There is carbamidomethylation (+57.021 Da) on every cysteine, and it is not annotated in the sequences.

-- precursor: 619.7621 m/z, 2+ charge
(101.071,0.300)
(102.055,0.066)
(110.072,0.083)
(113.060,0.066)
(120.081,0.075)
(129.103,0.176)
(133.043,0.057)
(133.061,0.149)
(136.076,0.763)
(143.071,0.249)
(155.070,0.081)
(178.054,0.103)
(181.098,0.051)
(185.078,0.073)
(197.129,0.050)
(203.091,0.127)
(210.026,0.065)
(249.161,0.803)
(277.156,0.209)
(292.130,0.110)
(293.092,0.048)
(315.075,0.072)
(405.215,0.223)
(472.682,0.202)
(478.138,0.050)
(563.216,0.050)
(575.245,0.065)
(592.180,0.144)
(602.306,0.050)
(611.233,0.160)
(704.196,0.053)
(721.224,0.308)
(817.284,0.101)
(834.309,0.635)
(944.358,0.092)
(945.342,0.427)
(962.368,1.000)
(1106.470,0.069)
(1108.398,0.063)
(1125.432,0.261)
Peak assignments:
y1 +D-(-0.98): 133.061
y7: 834.309
y8 +Q: 962.368
y9 +Y: 1125.432
b2 +LY: 277.156
b3 +Q: 405.215
b9: 1106.470
y7-NH3: 817.284
y8-H2O: 944.358
y8-NH3: 945.342
y9-NH3: 1108.398
a2: 249.161
int YQ: 292.130
Q immonium: 101.071
E immonium: 102.055
Y immonium: 136.076
Candidates:
1) LYQNEVEDDD-(-0.98) (0.90)
Modified residues: amidation on the C-terminus | Calculated monoisotopic mass: 1237.5099 Da | Precursor mass error: -0.2 ppm | Explained intensity: 68% | Cleavages seen: 4 of 9 | Organism: Homo sapiens | Observed mass: 1237.510 Da | Order taken from the database: N4-D9

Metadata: The sample comes from Homo sapiens. Conditions of this sample: genotype: wild type. No protease step here; the peptides were measured undigested. Mass spectrometer used: Orbitrap Exploris 480.